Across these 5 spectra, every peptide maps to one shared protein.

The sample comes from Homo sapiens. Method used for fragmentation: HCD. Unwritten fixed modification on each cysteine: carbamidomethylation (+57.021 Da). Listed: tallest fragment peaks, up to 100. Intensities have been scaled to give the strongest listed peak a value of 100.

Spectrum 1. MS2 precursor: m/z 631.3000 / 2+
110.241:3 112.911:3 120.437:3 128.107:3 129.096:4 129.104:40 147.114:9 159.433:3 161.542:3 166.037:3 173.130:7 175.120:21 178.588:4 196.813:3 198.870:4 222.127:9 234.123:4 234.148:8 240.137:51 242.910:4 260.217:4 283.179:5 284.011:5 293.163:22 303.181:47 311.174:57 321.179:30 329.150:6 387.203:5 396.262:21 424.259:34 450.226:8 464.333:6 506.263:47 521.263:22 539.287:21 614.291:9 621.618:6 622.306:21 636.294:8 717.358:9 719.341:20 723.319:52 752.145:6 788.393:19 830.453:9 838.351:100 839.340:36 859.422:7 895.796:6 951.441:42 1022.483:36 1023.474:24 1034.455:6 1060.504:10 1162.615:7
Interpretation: (-17.03)-QKALDSDAESSK
Conf.: very strong
Assigned peaks: y8 at 838.351; b3 at 311.174; y7 at 723.319; b2 at 240.137; y9 at 951.441; y1-H2O at 129.104; y10 at 1022.483; b4 at 424.259; y3 at 321.179; b3-H2O at 293.163; y5 at 521.263; parent-H2O^2 at 622.306; b5 at 539.287; a4 at 396.262; b2-H2O at 222.127; y1 at 147.114; y6 at 636.294; y4 at 450.226; y2 at 234.148; a3 at 283.179

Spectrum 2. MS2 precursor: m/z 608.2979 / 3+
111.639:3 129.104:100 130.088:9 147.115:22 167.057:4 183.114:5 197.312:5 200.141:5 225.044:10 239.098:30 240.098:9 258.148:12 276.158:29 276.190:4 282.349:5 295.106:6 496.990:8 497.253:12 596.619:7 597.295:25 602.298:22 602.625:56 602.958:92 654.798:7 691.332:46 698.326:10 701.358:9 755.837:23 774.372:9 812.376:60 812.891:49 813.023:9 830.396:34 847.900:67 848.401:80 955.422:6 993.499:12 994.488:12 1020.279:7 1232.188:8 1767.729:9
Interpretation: KALDSDAESSKSQAEEK
Conf.: very strong
Assigned peaks: y1-H2O at 129.104; parent-NH3^3 M+1 at 602.958; y16^2 M+1 at 848.401; y16^2 at 847.900; y15^2 at 812.376; parent-NH3^3 at 602.625; y6 at 691.332; b8 at 830.396; y2 at 276.158; y11^2 at 597.295; y14^2 at 755.837; y1 at 147.115; parent-H2O^3 at 602.298; y9 at 993.499; y9^2 at 497.253; b5^2 at 258.148; y13^2 at 698.326; y1-NH3 at 130.088; b7 at 701.358; b15^2 at 774.372; y12^2 at 654.798; b2-NH3 at 183.114; b2 at 200.141

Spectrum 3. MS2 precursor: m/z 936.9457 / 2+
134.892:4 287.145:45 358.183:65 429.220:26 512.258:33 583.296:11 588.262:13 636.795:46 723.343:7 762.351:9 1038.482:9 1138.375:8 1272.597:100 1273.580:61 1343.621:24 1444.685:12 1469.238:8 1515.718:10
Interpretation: (+42.01)-MLAATAPHFEESWGQR
Conf.: very strong
Assigned peaks: y10 at 1272.597; b3 at 358.183; y10^2 at 636.795; b2 at 287.145; b5-H2O at 512.258; b4 at 429.220; y11 at 1343.621; y9^2 at 588.262; y12 at 1444.685; b6-H2O at 583.296; y13 at 1515.718; y6 at 762.351; y8 at 1038.482

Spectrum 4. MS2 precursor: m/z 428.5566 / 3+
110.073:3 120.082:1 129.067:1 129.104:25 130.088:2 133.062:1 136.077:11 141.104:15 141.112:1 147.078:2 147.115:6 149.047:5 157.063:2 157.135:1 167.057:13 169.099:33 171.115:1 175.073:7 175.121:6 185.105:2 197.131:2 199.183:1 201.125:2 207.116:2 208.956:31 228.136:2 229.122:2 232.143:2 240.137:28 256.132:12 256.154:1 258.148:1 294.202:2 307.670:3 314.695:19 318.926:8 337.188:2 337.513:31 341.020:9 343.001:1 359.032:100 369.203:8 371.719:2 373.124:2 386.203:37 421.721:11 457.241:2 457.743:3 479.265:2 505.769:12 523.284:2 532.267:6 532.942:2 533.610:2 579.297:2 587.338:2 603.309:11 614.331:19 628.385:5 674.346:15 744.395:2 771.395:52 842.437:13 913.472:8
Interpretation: SSVPAAPAAYHGR
Conf.: very strong
Assigned peaks: y7 at 771.395; y7^2 at 386.203; y10^3 at 337.513; internal PAA at 240.137; y6 at 674.346; y8 at 842.437; b3-H2O at 256.132; y10^2 at 505.769; y8^2 at 421.721; y5 at 603.309; immonium Y at 136.077; y3 at 369.203; y9 at 913.472; b2 at 175.073; y4 at 532.267; y1 at 175.121; immonium H at 110.073; a2 at 147.078; y2 at 232.143; b2-H2O at 157.063; y9^2 at 457.241; internal PAAPAA at 479.265; y3^2 at 185.105

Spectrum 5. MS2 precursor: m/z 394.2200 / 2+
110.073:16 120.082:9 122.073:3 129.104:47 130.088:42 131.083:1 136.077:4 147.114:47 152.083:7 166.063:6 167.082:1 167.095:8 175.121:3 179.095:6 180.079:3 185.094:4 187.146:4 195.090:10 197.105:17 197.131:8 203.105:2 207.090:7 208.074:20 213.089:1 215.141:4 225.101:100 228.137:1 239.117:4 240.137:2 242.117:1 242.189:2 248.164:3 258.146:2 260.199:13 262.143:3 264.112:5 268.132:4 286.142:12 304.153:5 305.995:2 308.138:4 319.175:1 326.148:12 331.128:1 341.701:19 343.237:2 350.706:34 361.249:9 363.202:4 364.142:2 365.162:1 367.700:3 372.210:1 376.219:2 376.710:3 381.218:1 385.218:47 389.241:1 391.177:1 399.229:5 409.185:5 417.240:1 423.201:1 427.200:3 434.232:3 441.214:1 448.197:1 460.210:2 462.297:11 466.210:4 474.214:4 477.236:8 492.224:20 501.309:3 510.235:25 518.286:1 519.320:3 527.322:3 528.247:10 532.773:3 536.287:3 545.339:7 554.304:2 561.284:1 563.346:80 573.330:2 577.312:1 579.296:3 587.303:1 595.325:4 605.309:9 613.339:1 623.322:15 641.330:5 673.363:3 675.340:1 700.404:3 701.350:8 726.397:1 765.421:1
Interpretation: SHTTTLK
Conf.: very strong
Assigned peaks: b2 at 225.101; y5 at 563.346; y1 at 147.114; parent-H2O^2 at 385.218; y1-H2O at 129.104; y1-NH3 at 130.088; y6^2 at 350.706; b5-H2O at 510.235; y6-H2O^2 at 341.701; a2 at 197.105; immonium H at 110.073; b6-H2O at 623.322; y2 at 260.199; internal TTT-H2O at 286.142; b3 at 326.148; y4 at 462.297; b5 at 528.247; y3 at 361.249; internal TL-H2O at 197.131; b2-H2O at 207.090; y5-H2O at 545.339; internal TTT at 304.153; b6 at 641.330; b4-H2O at 409.185; internal TL-CO at 187.146; internal TL at 215.141; internal TT-H2O at 185.094; internal HT at 239.117; b3-H2O at 308.138; b4 at 427.200; y6 at 700.404; internal TT at 203.105; y2-H2O at 242.189; y3-H2O at 343.237; a6 at 613.339; internal TTTL at 417.240; internal HTTT at 441.214

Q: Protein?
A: Sterile alpha motif domain-containing protein 7 (SAMD7, Q7Z3H4).

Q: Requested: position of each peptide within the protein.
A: SSVPAAPAAYHGR (130-142), MLAATAPHFEESWGQR (165-180), QKALDSDAESSK (191-202), KALDSDAESSKSQAEEK (192-208), SHTTTLK (265-271).

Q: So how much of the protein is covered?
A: 54 of 446 residues, which is 12%.